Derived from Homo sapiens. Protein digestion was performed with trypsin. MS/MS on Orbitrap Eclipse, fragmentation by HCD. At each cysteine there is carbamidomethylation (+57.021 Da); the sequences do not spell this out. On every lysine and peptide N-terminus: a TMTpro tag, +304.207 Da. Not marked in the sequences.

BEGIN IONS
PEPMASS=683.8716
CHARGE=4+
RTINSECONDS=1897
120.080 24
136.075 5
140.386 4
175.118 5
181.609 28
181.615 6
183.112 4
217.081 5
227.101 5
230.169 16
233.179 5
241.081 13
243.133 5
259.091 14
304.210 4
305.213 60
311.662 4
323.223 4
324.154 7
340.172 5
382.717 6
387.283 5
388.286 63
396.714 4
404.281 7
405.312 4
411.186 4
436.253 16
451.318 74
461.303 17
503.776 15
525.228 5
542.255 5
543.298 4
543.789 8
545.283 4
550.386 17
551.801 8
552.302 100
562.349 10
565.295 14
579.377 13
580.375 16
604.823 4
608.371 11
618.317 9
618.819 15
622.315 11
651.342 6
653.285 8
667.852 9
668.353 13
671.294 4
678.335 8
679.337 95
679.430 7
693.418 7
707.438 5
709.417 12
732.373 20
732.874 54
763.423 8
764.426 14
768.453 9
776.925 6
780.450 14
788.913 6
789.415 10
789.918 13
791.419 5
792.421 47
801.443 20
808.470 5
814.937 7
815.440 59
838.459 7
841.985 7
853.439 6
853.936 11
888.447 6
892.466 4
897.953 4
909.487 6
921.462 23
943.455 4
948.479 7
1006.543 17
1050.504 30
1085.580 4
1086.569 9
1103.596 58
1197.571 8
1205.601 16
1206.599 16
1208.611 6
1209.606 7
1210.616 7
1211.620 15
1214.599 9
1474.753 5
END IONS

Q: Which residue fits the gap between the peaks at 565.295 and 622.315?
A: The spacing comes out at 57.020. That corresponds to glycine (G), residue mass 57.021.

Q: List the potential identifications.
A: MEGGIEEFKPPESNQK
Posterior probability: 0.99
Also possible: -

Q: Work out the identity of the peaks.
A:
451.318 → y1
579.377 → y2
693.418 → y3
780.450 → y4
909.487 → y5
1006.543 → y6
503.776 → y6 2+
1103.596 → y7
552.302 → y7 2+
768.453 → y8 2+
841.985 → y9 2+
436.253 → b1
565.295 → b2
622.315 → b3
679.337 → b4
792.421 → b5
921.462 → b6
1050.504 → b7
1197.571 → b8
815.440 → b9 2+
562.349 → y2-NH3
763.423 → y4-NH3
892.466 → y5-NH3
1085.580 → y7-H2O
1086.569 → y7-NH3
543.298 → y7-H2O 2+
543.789 → y7-NH3 2+
651.342 → a4
764.426 → a5
217.081 → internal ES
227.101 → internal PE
241.081 → internal EE-H2O
243.133 → internal IE
259.091 → internal EE
324.154 → internal PPE
411.186 → internal PPES
525.228 → internal PPESN
580.375 → internal FK
653.285 → internal PPESNQ
709.417 → internal EFK
838.459 → internal EEFK
120.080 → immonium F
305.213 → cleaved tag

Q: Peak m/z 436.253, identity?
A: Peak at m/z 436.253, assigned b1: the first residue (M), charge 1+.